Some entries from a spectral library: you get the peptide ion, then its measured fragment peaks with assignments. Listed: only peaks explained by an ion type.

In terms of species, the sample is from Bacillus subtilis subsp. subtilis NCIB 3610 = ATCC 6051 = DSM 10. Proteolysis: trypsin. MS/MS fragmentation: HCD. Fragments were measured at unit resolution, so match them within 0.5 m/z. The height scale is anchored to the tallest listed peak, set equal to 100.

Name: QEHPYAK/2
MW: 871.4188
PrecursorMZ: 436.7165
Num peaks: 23
218.15 17 y2
230.17 4 a2
258.10 4 b2
308.29 10 y5++
377.08 15 b3-H2O
378.08 27 b3-NH3
378.94 4 b3-NH3 13C
381.21 9 y3
382.15 2 y3 13C
395.13 4 b3
396.12 1 b3 13C
428.08 100 precursor-H2O++
475.13 3 b4-NH3
478.16 48 y4
479.16 8 y4 13C
615.20 7 y5
616.18 2 y5 13C
638.14 9 b5-NH3
639.16 2 b5-NH3 13C
708.26 6 b6-H2O
709.26 8 b6-NH3
710.23 2 b6-NH3 13C
744.38 3 y6
Estimated confidence: 0.99

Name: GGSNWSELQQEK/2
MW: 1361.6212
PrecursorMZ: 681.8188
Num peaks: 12
202.09 27 b3
275.99 30 y2
299.13 30 b4-NH3
316.27 21 b4
404.29 29 y3
645.38 40 y5
673.07 49 precursor-H2O++
774.37 31 y6
861.43 100 y7
862.37 29 y7 13C
1047.55 32 y8
1048.54 19 y8 13C
Estimated confidence: 0.99

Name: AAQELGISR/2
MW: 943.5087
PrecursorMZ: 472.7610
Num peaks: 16
243.10 12 a3
262.20 27 y2
271.14 18 b3
273.21 7 y5++
375.25 14 y3
400.18 13 b4
401.66 12 y7++
432.22 100 y4
433.25 13 y4 13C
463.88 9 precursor-H2O++
545.31 68 y5
546.41 21 y5 13C
674.29 68 y6
675.27 13 y6 13C
802.33 33 y7
803.36 9 y7 13C
Estimated confidence: 0.99